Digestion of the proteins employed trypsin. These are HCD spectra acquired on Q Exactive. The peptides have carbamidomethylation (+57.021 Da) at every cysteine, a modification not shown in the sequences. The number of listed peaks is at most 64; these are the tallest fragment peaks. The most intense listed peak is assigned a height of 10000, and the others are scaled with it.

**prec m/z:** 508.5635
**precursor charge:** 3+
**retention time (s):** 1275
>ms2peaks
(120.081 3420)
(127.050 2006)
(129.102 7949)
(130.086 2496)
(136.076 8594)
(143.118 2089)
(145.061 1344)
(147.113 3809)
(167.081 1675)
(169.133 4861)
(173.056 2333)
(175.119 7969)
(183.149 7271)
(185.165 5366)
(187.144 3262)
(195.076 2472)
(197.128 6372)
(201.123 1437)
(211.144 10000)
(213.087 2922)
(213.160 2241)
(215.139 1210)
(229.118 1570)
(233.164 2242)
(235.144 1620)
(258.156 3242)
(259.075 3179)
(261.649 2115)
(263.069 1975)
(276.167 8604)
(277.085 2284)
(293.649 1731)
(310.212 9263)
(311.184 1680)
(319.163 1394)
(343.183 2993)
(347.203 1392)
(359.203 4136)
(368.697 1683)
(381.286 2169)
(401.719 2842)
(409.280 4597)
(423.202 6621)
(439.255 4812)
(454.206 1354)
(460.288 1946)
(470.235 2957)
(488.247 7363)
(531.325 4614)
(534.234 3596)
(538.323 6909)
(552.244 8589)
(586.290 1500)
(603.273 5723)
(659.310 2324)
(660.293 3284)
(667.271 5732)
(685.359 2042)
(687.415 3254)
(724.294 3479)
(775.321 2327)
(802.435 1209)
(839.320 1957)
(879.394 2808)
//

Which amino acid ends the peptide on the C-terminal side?
Arginine, written R.

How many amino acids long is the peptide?
A total of 13 residues.

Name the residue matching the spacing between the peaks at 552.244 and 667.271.
gap=115.027; residue=aspartate (D); residue mass=115.027

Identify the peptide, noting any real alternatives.
  VPLVEM[Oxidation]DGDEM[Oxidation]TR (prob. 0.95)

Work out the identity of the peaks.
a2 169.133, y1 175.119, b2 197.128, y2-H2O 258.156, y2 276.167, b3 310.212, y3-CH4SO 359.203, a4 381.286, b4 409.280, y3 423.202, internal PLVE 439.255, y4-CH4SO 488.247, y4-H2O 534.234, b5 538.323, y4 552.244, internal PLVEM[Oxidation] 586.290, y5-CH4SO 603.273, y6-CH4SO 660.293, y5 667.271, b6 685.359, y6 724.294, y7-CH4SO 775.321, y7 839.320